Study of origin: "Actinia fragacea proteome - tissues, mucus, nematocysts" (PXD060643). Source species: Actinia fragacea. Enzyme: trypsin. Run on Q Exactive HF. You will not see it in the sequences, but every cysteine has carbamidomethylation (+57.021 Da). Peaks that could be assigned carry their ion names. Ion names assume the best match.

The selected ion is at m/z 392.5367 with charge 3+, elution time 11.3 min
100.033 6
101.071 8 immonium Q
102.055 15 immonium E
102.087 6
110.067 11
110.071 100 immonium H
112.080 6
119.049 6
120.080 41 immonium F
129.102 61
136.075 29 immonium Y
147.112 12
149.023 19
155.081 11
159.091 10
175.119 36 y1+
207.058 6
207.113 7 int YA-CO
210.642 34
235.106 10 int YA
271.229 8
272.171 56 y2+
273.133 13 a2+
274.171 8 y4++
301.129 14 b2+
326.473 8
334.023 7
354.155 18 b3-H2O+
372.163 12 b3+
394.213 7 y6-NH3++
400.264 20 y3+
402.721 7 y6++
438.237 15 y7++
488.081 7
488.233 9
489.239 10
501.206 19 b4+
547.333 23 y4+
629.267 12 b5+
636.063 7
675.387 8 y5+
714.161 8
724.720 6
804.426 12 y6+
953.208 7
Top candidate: HYAEQFKPR
Est. probability: 99%
Runners-up: none
Chemical formula: C54H78N16O14
Theoretical neutral mass: 1174.5883 Da
Precursor mass error: -0.1 ppm
Cleavages seen: 7 of 8
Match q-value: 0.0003
Order not shown by the fragments: H1-Y2